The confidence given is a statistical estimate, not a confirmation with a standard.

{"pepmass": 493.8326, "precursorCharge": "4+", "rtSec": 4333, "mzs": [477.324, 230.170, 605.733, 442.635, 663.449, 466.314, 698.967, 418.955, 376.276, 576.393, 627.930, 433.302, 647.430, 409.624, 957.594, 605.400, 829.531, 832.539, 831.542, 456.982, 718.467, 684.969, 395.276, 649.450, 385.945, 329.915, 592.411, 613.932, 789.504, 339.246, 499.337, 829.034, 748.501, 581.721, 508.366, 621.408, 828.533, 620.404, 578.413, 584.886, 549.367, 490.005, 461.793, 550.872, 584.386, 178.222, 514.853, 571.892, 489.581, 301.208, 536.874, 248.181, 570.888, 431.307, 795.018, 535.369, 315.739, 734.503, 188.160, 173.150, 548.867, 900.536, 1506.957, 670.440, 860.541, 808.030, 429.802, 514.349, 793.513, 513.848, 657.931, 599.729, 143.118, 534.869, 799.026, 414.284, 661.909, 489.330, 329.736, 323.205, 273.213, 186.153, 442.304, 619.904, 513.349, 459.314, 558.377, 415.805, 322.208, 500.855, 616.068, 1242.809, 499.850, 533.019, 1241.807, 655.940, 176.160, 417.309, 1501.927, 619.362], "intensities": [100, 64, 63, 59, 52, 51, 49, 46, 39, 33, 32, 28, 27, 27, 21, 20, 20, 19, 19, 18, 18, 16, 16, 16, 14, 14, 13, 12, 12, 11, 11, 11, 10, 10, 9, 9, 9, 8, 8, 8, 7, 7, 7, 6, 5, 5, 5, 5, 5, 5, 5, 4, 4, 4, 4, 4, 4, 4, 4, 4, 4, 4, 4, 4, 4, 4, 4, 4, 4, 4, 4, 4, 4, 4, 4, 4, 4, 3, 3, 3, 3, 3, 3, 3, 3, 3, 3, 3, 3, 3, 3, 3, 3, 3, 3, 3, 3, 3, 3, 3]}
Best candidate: (tmt)-AK(tmt)K(tmt)PAAAAVTK(tmt) (secure)
Mods: a TMT 6/10/11-plex tag on the N-terminus, a TMT 6/10/11-plex tag on K2, a TMT 6/10/11-plex tag on K3 and a TMT 6/10/11-plex tag on K11
Mass error: -0.2 ppm
Matched intensity: 57%
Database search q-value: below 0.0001
Protein: Histone H1.2 (H1-2, P15864)
Position in protein: 158-168
Taxon: Mus musculus
Measured neutral mass: 1971.301 Da
Order taken from the database: none
Fragment assignments: 230.170 cleaved tag; 273.213 a1; 301.208 b1; 329.736 b2^2; 339.246 b3^3; 376.276 y1; 395.276 b5^3; 418.955 b6^3; 442.635 b7^3; 459.314 y2-H2O; 466.314 b8^3; 477.324 y2; 489.330 precursor-H2O^4; 489.581 precursor-NH3^4; 499.337 b9^3; 499.850 b3-NH3^2; 508.366 b3^2; 533.019 b10^3; 558.377 y3-H2O; 576.393 y3; 592.411 b5^2; 627.930 b6^2; 647.430 y4; 657.931 y9^2; 663.449 b7^2; 698.967 b8^2; 718.467 y5; 748.501 b9^2; 789.504 y6; 799.026 b10^2; 860.541 y7; 957.594 y8

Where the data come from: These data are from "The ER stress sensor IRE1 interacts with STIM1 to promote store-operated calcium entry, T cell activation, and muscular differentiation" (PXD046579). Species of origin: Mus musculus. The sample: strain: mouse embryonic fibroblasts; material: cells; medium: 25 mM glucose medium; extract: Fe-NTA phosphopeptide enrichment; mixed genotypes: IRE1 knockout and IRE1 knockout with IRE1-HA re-expression. The peptides come from proteins digested with trypsin. Fragmentation by HCD; spectra measured on Orbitrap Fusion Lumos.